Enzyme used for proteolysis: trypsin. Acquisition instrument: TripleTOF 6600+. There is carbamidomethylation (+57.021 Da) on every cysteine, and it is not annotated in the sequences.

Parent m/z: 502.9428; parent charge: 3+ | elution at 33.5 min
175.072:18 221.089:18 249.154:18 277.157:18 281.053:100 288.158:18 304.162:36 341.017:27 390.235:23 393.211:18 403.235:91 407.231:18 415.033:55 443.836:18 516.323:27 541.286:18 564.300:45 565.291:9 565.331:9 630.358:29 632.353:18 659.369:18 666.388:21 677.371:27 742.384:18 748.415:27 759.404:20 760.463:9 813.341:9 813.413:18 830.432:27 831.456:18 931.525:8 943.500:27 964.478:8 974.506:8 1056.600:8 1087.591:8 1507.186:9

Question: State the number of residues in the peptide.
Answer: Residues: 13.

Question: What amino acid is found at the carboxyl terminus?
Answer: R (arginine).

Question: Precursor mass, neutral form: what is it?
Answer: Subtract 1.00728 from the m/z and multiply the result by 3: 1505.807 Da.

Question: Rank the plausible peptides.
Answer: SSLYIIAENLVER (99%)

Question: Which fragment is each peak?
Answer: 175.072: b2 | 277.157: LY internal | 288.158: b3 | 304.162: y2 | 403.235: y3 | 407.231: y10+++ | 516.323: y4 | 564.300: b5 | 630.358: y5 | 659.369: b6-H2O | 742.384: y6-NH3 | 748.415: b7 | 759.404: y6 | 813.413: y7-NH3 | 830.432: y7 | 1056.600: y9